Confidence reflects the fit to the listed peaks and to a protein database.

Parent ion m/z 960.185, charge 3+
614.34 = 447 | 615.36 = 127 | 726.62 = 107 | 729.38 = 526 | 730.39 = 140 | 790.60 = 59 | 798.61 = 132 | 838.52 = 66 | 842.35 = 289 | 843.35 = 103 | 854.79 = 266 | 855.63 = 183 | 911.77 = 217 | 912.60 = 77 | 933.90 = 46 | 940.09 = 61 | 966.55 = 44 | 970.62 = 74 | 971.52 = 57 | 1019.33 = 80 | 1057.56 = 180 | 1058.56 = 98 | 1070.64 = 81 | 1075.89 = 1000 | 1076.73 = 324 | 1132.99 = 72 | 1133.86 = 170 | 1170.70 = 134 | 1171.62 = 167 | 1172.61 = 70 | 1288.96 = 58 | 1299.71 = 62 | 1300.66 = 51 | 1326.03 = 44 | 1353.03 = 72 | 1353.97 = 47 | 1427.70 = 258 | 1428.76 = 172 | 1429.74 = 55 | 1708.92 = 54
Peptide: (+57.02)-AAMEALVVEVTKQPAIISQLDPVNER, 30% / AAM(+57.02)EALVVEVTKQPAIISQLDPVNER, 20% / AAME(+57.02)ALVVEVTKQPAIISQLDPVNER, 5% / none of these, 45%
Too few site-determining ions to place the modification firmly.
Measured neutral mass: 2877.533 Da
Peak assignments (first sequence): 614.34 (y5) | 615.36 (y5 isotope) | 726.62 (y13++) | 729.38 (y6) | 730.39 (y6 isotope) | 790.60 (y14++) | 798.61 (b15++) | 842.35 (y7 or b8) | 854.79 (y15++ or b16++) | 911.77 (b17++) | 970.62 (y8) | 1019.33 (y18++ or b19++) | 1057.56 (y9) | 1058.56 (y9 isotope) | 1070.64 (b10) | 1075.89 (b20++) | 1132.99 (b21++) | 1170.70 (y10) | 1171.62 (b11) | 1172.61 (b11 isotope) | 1299.71 (b12) | 1300.66 (b12 isotope) | 1353.03 (b25++) | 1427.70 (b13) | 1428.76 (b13 isotope) | 1708.92 (b16)

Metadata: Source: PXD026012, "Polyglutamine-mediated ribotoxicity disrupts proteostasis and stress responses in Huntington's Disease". The study's record names Homo sapiens and Mus musculus. Sample conditions: method: CID, ion trap MS/MS peak list (MaxQuant). The peptides result from digestion with trypsin. Fragment masses are of low resolution, good to about 0.5 m/z.